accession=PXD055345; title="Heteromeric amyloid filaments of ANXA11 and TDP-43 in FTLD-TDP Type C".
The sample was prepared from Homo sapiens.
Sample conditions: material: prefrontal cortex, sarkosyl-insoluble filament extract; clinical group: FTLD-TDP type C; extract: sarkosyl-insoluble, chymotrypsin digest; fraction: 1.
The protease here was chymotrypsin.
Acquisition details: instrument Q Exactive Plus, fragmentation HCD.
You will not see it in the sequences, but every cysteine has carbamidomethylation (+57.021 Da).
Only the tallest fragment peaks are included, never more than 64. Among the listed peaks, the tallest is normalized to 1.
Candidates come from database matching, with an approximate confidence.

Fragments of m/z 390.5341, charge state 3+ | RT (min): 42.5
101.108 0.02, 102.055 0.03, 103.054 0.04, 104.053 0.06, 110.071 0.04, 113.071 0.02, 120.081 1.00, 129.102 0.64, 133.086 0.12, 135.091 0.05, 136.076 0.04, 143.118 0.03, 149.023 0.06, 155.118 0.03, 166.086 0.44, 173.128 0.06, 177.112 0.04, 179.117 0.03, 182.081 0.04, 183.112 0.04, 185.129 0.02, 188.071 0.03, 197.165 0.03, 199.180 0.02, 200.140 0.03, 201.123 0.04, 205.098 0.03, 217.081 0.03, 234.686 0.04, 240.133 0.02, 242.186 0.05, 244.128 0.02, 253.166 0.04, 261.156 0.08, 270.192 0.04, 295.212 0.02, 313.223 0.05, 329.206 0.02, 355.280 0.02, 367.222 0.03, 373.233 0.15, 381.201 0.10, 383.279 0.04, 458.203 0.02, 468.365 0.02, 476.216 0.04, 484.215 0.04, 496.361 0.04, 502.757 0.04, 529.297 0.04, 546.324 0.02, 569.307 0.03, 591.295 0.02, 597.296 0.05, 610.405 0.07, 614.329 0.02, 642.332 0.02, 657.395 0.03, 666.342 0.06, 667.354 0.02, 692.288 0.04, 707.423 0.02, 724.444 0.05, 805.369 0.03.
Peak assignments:
101.108  a1
102.055  imm. E
104.053  imm. M
120.081  imm. F
166.086  y1
183.112  b2-NH3
200.140  b2
295.212  b3-H2O
313.223  b3
476.216  internal-SEKM
502.757  b9++
529.297  b5
657.395  b6
Sequence: KAISEKMTDF (very strong)
Monoisotopic mass: 1168.5798 Da; Precursor mass error: +0.6 ppm; Matched intensity: 40%; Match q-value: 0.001; Source protein: Reticulon-3 (RTN3, O95197); Residues: 675-684; Taxon: Homo sapiens